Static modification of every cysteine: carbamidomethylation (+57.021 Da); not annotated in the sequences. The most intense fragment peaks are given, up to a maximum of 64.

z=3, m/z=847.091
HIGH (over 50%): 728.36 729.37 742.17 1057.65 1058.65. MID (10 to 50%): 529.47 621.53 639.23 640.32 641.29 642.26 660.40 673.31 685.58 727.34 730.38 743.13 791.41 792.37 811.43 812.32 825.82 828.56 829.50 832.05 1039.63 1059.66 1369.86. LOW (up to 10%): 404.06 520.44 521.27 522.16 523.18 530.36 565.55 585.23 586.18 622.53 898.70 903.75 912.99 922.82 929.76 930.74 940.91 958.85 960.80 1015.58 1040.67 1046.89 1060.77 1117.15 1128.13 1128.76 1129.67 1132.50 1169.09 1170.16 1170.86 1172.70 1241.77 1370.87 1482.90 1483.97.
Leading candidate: IIECGSPEELLQIPGPFYFMAK, 90%
Matched intensity: 42%
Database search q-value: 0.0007
Protein match: ATP-binding cassette sub-family C member 2 (ABCC2, Q92887)
Species: Homo sapiens
Order taken from the database: I1-S6, P7-E9, P14-K22
Ion assignments: y(9) at 1057.65 | y(9)++ at 529.47 | b(6) at 660.40 | b(9) at 1015.58 | b(11) at 1241.77 | b(11)++ at 621.53 | b(12) at 1369.86 | b(12)++ at 685.58 | b(13) at 1482.90 | b(13)++ at 742.17 | y(9)-H2O at 1039.63 | y(5)-H2O or y(11)-NH3++ at 641.29 | y(9)-H2O isotope at 1040.67 | y(9) isotope at 1058.65 | b(12) isotope at 1370.87 | b(13) isotope at 1483.97

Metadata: Species listed for the study: Homo sapiens and Mus musculus. Sample details: method: CID, ion trap MS/MS peak list (MaxQuant). Enzyme used for proteolysis: trypsin. Fragments were measured at unit resolution, so match them within 0.5 m/z.